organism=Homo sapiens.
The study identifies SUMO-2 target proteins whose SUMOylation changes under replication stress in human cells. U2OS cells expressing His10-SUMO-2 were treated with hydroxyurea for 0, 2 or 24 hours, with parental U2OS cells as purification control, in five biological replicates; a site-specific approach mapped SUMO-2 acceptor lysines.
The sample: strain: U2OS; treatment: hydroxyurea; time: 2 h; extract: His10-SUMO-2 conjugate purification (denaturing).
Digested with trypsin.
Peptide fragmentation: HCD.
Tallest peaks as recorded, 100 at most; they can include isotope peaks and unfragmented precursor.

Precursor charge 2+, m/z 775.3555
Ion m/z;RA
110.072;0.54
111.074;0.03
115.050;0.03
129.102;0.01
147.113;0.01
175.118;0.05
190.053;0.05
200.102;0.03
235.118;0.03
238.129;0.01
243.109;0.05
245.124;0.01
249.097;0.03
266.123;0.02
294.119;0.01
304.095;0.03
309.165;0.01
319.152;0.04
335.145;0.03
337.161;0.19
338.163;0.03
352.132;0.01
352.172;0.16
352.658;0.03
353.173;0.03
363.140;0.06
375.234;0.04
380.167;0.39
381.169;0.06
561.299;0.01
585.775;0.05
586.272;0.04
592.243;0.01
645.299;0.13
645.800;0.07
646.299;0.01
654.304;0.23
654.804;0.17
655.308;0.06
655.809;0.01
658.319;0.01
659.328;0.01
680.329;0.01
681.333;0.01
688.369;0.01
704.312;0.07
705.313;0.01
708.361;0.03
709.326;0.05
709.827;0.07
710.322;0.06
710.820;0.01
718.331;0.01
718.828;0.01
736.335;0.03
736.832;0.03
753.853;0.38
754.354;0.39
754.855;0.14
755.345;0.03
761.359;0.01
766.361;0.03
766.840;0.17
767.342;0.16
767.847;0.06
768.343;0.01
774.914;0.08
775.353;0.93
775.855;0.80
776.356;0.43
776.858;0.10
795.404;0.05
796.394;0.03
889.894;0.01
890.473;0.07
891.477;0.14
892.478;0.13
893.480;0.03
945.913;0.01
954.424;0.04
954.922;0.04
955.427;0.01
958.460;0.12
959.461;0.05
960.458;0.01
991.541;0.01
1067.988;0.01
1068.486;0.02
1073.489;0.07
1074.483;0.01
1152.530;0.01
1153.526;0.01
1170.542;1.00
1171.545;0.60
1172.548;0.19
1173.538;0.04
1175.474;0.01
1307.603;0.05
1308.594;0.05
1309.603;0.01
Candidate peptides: {"[Carbamyl]-AQHPDYSFGELSR": "99%"}
PTMs: carbamylation on the N-terminus; Molecular formula: C67H96N20O23; Theoretical neutral mass: 1548.6957 Da; Precursor error: +0.5 ppm; Share of listed intensity explained: 75%; From protein: Protein polybromo-1 (PBRM1, Q86U86); Location: 1399-1411; Observed mass: 1548.696 Da
Ions assigned: 110.072 -> imm. H; 111.074 -> imm. H M+1; 115.050 -> b1; 175.118 -> y1; 235.118 -> internal HP; 238.129 -> internal QH-CO; 243.109 -> b2; 245.124 -> y2-NH3; 266.123 -> internal QH; 352.172 -> a3; 353.173 -> a3 M+1; 363.140 -> b3-NH3; 375.234 -> y3; 380.167 -> b3; 381.169 -> b3 M+1; 561.299 -> y5; 585.775 -> y10++; 586.272 -> y10++ M+1; 592.243 -> b5; 645.299 -> y11-H2O++; 645.800 -> y11-H2O++ M+1; 646.299 -> y11-H2O++ M+2; 654.304 -> y11++; 654.804 -> y11++ M+1; 655.308 -> y11++ M+2; 655.809 -> y11++ M+3; 708.361 -> y6; 709.326 -> y12-H2O++; 709.827 -> y12-NH3++; 718.331 -> y12++; 718.828 -> y12++ M+1; 766.840 -> parent-NH3++; 767.342 -> parent-NH3++ M+1; 767.847 -> parent-NH3++ M+2; 768.343 -> parent-NH3++ M+3; 775.353 -> parent++; 775.855 -> parent++ M+1; 776.356 -> parent++ M+2; 776.858 -> parent++ M+3; 795.404 -> y7; 958.460 -> y8; 959.461 -> y8 M+1; 960.458 -> y8 M+2; 1073.489 -> y9; 1152.530 -> y10-H2O; 1153.526 -> y10-NH3; 1170.542 -> y10; 1171.545 -> y10 M+1; 1172.548 -> y10 M+2; 1175.474 -> b10; 1307.603 -> y11